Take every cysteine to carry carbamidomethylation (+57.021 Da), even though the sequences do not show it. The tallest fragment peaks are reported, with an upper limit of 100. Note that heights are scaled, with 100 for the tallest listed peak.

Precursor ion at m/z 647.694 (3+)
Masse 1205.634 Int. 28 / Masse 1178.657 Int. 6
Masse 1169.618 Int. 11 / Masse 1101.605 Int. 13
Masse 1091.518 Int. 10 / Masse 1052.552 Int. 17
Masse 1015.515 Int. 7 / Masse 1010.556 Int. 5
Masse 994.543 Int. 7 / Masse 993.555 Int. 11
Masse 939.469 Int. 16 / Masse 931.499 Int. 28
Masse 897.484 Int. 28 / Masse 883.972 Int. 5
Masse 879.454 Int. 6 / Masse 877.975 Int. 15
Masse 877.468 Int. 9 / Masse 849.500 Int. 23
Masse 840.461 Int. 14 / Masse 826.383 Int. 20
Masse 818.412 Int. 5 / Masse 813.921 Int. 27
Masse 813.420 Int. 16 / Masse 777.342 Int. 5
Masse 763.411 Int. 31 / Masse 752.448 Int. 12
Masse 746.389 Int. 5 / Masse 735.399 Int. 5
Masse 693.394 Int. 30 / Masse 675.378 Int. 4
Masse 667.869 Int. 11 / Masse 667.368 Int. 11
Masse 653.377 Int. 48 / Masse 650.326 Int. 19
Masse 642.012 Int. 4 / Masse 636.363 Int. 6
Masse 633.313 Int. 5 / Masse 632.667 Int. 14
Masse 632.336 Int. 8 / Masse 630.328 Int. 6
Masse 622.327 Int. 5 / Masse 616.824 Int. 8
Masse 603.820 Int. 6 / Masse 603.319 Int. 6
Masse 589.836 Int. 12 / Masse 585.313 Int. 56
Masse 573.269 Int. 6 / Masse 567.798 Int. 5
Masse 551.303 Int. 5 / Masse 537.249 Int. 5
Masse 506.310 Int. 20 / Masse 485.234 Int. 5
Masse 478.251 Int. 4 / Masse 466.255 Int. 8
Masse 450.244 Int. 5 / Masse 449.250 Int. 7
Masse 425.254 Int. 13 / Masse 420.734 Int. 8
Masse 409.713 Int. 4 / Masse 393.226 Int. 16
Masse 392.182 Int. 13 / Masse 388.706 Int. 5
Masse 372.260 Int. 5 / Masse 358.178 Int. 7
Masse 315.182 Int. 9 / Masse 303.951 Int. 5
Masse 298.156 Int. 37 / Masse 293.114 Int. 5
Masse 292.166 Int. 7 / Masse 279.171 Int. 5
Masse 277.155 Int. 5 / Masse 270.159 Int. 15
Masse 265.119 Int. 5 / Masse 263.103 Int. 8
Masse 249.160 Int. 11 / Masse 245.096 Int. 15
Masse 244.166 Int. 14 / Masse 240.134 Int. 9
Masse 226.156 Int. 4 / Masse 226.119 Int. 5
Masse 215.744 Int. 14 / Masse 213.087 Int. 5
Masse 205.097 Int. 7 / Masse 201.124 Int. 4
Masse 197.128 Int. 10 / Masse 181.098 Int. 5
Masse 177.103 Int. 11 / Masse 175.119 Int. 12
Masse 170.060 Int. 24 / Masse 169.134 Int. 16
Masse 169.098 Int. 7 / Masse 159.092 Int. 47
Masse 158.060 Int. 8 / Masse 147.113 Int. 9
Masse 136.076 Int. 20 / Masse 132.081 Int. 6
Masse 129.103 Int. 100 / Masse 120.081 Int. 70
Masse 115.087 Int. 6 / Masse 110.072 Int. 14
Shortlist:
1. LNDGHLIPALGFGTYKPK (very strong)
Calculated mass: 1940.0520 Da; Explained intensity: 35%; Neutral mass: 1940.060 Da
Marked peaks: imm. H 110.07, imm. F 120.08, y1-H2O 129.10, imm. Y 136.08, y1 147.11, y2-H2O 226.16, y2 244.17, y3 372.26, y7++ 420.73, y8++ 449.25, b9++ 466.26, b11++ 551.30, y11++ 589.84, a6 622.33, prec-NH3+++ 642.01, b6 650.33, y6-H2O 675.38, y6 693.39, b7-NH3 746.39, b7 763.41, y7 840.46, y8 897.48, b9 931.50, b11 1101.61, y11 1178.66
Probably mixed in: WKYEKPDGSPVFIAFR (3+, m/z 647.34): y1 175.12, b2 315.18, y3 393.23, y4 506.31, y5 653.38, y6 752.45, y7 849.50, y9 993.56, b9 1091.52, y11 1205.63

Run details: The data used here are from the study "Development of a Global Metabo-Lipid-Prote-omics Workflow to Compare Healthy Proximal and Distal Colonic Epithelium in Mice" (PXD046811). The specimen is from Mus musculus. The sample: genotype: wild type; health: healthy. Proteins were subjected to digestion with trypsin. The measurements used Q Exactive HF-X as the mass spectrometer and HCD for fragmentation.